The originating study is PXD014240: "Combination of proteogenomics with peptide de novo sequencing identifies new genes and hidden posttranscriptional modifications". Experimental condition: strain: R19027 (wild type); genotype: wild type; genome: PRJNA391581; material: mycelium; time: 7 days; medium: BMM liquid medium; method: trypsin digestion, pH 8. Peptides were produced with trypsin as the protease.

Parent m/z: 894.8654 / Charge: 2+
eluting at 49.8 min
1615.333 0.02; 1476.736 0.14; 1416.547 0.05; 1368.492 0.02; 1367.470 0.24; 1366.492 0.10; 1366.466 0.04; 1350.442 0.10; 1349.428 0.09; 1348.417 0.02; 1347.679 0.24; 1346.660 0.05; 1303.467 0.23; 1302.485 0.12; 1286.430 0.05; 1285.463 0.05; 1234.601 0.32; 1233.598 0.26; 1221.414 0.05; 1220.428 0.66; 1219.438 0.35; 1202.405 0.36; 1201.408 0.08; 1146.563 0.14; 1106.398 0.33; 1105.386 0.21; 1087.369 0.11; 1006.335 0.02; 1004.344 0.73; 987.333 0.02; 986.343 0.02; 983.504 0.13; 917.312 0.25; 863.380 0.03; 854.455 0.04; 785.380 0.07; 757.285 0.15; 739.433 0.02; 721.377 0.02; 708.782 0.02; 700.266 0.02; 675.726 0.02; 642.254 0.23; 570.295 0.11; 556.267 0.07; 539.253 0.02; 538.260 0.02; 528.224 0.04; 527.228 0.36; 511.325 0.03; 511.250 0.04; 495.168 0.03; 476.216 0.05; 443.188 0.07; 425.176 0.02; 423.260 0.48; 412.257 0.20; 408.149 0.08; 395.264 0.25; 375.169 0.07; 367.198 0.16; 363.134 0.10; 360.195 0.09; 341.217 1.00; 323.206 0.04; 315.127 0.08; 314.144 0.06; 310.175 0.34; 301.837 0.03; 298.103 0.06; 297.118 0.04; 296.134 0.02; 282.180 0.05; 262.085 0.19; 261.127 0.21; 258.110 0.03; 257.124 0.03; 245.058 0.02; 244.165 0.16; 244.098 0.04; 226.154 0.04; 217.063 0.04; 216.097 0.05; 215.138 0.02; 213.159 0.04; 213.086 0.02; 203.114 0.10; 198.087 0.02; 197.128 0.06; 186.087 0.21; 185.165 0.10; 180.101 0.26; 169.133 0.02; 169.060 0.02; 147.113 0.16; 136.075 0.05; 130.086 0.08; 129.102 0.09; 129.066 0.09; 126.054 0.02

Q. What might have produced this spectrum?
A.
- [Gln->pyro-Glu]-QVVIM[Oxidation]NTSC[Carbamidomethyl]DDC[Carbamidomethyl]GYK (99%)

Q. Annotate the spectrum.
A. y1+ +K at 147.113; y3+ +GY at 367.198; y4+ +C[Carbamidomethyl] at 527.228; y5+ +D at 642.254; y6+ +D at 757.285; y7+ +C[Carbamidomethyl] at 917.312; y8+ +S at 1004.344; y9+ +T at 1105.386; y10+ +N at 1219.438; y11+ +M[Oxidation] at 1366.466; b3+ +[Gln->pyro-Glu]-QVV at 310.175; b4+ +I at 423.260; b5+ +M[Oxidation] at 570.295; b7+ +NT at 785.380; y1-H2O+ at 129.102; y1-NH3+ at 130.086; y10-NH3+ at 1202.405; a3+ at 282.180; a4+ at 395.264; int. VIM[Oxidation] at 360.195; int. M[Oxidation]NT at 363.134; int. IM[Oxidation]N at 375.169; int. IM[Oxidation]NT at 476.216; Y immonium at 136.075

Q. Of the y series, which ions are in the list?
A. y1, y3, y4, y5, y6, y7, y8, y9, y10 and y11.

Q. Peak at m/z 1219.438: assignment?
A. The annotation at m/z 1219.438 is y10+, which stands for the last 10 residues (NTSCDDCGYK), charge 1+.

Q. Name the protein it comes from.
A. Zinc finger ZPR1-type domain-containing protein (SMACR_06257, A0A8S8ZHM8), residues 348 to 362.